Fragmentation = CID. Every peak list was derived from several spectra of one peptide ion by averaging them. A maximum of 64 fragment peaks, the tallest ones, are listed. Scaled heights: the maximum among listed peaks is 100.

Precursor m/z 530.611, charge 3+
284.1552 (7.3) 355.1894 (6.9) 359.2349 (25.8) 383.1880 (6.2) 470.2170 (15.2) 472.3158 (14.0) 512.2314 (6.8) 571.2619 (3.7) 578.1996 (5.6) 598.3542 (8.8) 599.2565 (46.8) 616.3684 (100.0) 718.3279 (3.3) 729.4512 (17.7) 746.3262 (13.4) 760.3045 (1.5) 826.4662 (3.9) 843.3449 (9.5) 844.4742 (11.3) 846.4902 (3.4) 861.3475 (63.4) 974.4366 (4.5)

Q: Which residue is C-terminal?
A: Arginine (R).

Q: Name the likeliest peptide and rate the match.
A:
- SPVADEFDLSGLALR | 0.99

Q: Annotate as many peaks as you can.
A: 284.1552 b3; 355.1894 b4; 359.2349 y3; 383.1880 int PVAD; 470.2170 b5; 472.3158 y4; 512.2314 int PVADE; 571.2619 a6; 598.3542 y6-H2O; 599.2565 b6; 616.3684 y6; 718.3279 a7; 729.4512 y7; 746.3262 b7; 826.4662 y8-H2O; 843.3449 b8-H2O; 844.4742 y8; 861.3475 b8; 974.4366 b9

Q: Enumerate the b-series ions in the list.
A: b3, b4, b5, b6, b7, b8 and b9.